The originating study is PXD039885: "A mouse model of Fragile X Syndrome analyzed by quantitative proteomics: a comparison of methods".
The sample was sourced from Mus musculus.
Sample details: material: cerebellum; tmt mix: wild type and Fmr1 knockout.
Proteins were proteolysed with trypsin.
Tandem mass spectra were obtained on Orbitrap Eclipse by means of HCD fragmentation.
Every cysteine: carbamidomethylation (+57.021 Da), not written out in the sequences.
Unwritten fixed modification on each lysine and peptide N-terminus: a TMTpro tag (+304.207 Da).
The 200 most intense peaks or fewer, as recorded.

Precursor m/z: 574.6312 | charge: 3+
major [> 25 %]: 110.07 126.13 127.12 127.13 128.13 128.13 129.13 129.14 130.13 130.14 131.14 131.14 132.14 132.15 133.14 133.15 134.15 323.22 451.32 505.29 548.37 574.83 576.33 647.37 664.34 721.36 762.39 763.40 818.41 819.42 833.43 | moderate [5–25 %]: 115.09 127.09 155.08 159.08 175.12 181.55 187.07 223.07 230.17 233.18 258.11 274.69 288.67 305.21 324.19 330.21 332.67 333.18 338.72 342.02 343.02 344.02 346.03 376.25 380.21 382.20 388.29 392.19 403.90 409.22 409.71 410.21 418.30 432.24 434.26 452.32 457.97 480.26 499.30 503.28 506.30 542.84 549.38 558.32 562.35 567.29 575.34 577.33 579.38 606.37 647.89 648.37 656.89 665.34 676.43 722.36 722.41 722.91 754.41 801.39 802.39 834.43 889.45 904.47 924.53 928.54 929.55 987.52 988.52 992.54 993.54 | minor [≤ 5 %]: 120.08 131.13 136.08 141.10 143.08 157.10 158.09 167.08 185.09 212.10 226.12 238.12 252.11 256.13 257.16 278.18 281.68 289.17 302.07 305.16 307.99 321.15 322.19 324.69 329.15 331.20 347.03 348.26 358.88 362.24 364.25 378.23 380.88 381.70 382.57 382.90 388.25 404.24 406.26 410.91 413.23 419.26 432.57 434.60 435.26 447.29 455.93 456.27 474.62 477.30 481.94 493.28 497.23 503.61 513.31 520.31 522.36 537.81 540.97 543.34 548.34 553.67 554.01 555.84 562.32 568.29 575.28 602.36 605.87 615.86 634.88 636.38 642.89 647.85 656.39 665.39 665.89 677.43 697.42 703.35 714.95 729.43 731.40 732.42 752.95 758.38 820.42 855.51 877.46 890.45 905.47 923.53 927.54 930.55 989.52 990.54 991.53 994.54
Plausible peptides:
1. EAAADAAPGPSASFR - 0.99
Modified residues: only the fixed ones; Monoisotopic mass: 1720.8705 Da; Explained intensity: 69%; Bond coverage: 14 of 14; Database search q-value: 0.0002; Source protein: General transcription factor 3C polypeptide 4 (Gtf3c4, Q8BMQ2); Species: Mus musculus; Residues the ladder does not order: none
Peak labels: 115.09 [AA-CO internal], 120.08 [immonium F], 126.13 [reporter], 127.09 [PG-CO internal], 127.12 [reporter], 127.13 [reporter], 128.13 [reporter], 128.13 [reporter], 129.13 [reporter], 129.14 [reporter], 130.13 [reporter], 130.14 [reporter], 131.13 [reporter], 131.14 [reporter], 131.14 [reporter], 132.14 [reporter], 132.15 [reporter], 133.14 [reporter], 133.15 [reporter], 134.15 [reporter], 143.08 [AA internal], 155.08 [PG internal], 157.10 [PS-CO internal], 158.09 [y1-NH3], 159.08 [SA internal], 167.08 [PS-H2O internal], 175.12 [y1], 185.09 [PS internal], 187.07 [AD internal], 226.12 [APG internal], 238.12 [PSA-H2O internal], 256.13 [PSA internal], 258.11 [AAD internal], 305.16 [y2-NH3], 305.21 [tag ion], 322.19 [y2], 329.15 [AAAD internal], 332.67 [y6++], 333.18 [y6++ M+1], 392.19 [y3-NH3], 406.26 [a1], 409.22 [y3], 409.71 [y8++], 410.21 [y8++ M+1], 434.26 [b1], 435.26 [b1 M+1], 477.30 [a2], 480.26 [y4], 497.23 [PGPSAS internal], 505.29 [b2], 506.30 [b2 M+1], 548.34 [a3], 558.32 [b3-H2O], 567.29 [y5], 568.29 [y5 M+1], 576.33 [b3], 577.33 [b3 M+1], 647.37 [b4], 648.37 [b4 M+1], 664.34 [y6], 665.34 [y6 M+1], 703.35 [y7-H2O], 721.36 [y7], 722.36 [y7 M+1], 762.39 [b5], 763.40 [b5 M+1], 801.39 [y8-NH3], 802.39 [y8-NH3 M+1], 818.41 [y8], 819.42 [y8 M+1], 820.42 [y8 M+2], 833.43 [b6], 834.43 [b6 M+1], 889.45 [y9], 890.45 [y9 M+1], 904.47 [b7], 905.47 [b7 M+1]